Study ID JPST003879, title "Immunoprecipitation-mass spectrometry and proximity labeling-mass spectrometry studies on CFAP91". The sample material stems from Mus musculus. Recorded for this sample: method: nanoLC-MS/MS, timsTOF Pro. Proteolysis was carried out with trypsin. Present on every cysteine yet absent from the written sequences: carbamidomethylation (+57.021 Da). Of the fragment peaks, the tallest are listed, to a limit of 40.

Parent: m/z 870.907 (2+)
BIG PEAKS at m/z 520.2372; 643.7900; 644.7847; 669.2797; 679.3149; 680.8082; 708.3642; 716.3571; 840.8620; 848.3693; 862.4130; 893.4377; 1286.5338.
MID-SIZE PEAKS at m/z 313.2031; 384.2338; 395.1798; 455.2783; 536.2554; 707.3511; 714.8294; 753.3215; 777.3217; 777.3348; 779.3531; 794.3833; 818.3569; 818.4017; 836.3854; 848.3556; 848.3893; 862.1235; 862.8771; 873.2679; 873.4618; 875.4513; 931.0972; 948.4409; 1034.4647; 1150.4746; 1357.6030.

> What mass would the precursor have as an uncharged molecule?
That works out to 1739.799 Da: (m/z − 1.00728) × 2.

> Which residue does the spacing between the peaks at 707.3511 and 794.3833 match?
Subtraction gives 87.0322, which matches the residue mass of serine (S) (87.0320).

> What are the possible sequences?
1) AIQAAHDSVAQEGQCR (near certain)

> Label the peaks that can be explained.
b4: 384.2338
y4: 520.2372
y11^2+: 643.7900
y12^2+: 679.3149
b7: 707.3511
y13^2+: 714.8294
y6: 777.3348
b8: 794.3833
y7: 848.3693
p-NH3^2+: 862.4130
b9-H2O: 875.4513
b9: 893.4377
y9: 1034.4647
y11: 1286.5338
y12: 1357.6030

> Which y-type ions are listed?
y4, y6, y7, y9, y11, y12 and y13.

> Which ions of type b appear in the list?
b4, b7, b8 and b9.

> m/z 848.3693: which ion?
The peak at m/z 848.3693 is the ion y7, which here means the last 7 residues (AQEGQCR), charge 1+.

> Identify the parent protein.
Ubiquitin carboxyl-terminal hydrolase isozyme L1 (Uchl1, Q9R0P9), residues 138 to 153.